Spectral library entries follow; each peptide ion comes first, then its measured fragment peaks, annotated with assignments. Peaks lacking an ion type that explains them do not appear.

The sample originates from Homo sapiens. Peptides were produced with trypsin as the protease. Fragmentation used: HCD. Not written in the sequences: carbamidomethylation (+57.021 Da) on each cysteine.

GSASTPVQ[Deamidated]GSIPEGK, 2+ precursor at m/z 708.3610
129.103	2 (y1-H2O),
145.061	4 (b2),
159.078	4 (internal SA),
169.135	4 (internal PV-CO),
197.130	6 (internal PV),
198.089	16 (b3-H2O),
204.136	14 (y2),
216.100	5 (b3),
227.104	2 (internal PE),
285.122	6 (b4-H2O),
303.133	3 (b4),
326.173	5 (internal PVQ[Deamidated]),
383.196	3 (internal PVQ[Deamidated]G),
386.170	18 (b5-H2O),
404.183	7 (b5),
412.223	7 (y4-H2O),
430.233	83 (y4),
506.774	30 (y10^2),
543.321	6 (y5),
548.293	5 (y11-H2O^2),
557.303	6 (y11^2),
583.312	10 (internal PVQ[Deamidated]GSI),
630.351	3 (y6),
687.373	21 (y7),
798.408	5 (y8-H2O),
816.417	20 (y8),
915.483	5 (y9),
994.527	3 (y10-H2O),
1012.540	100 (y10),
1113.594	8 (y11),
1200.632	4 (y12)
Assignment confidence: 99%

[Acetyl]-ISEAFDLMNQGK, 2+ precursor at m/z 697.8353
101.072	6 (Q immonium),
102.055	29 (E immonium),
120.081	34 (F immonium),
128.107	72 (a1),
129.102	13 (y1-H2O),
147.112	5 (y1),
156.102	61 (b1),
189.087	39 (internal SE-CO),
191.117	5 (internal AF-CO),
199.071	36 (internal SE-H2O),
204.134	28 (y2),
217.082	100 (internal SE),
219.113	6 (internal AF),
225.123	36 (b2-H2O),
229.119	5 (internal DL),
243.109	10 (internal NQ),
243.134	36 (b2),
263.103	5 (internal FD),
270.109	5 (internal SEA-H2O),
288.118	46 (internal SEA),
314.182	12 (y3-H2O),
315.167	19 (y3-NH3),
332.194	27 (y3),
334.139	22 (internal AFD),
354.165	59 (b3-H2O),
372.176	54 (b3),
425.203	6 (b4-H2O),
429.209	17 (y4-NH3),
443.213	41 (b4),
446.235	56 (y4),
560.247	5 (y5-NH3),
577.274	45 (y5),
673.329	4 (y6-NH3),
690.362	39 (y6),
805.383	56 (y7),
952.460	41 (y8),
1006.477	5 (y9-NH3),
1023.497	33 (y9),
1239.573	5 (y11)
Assignment confidence: 99%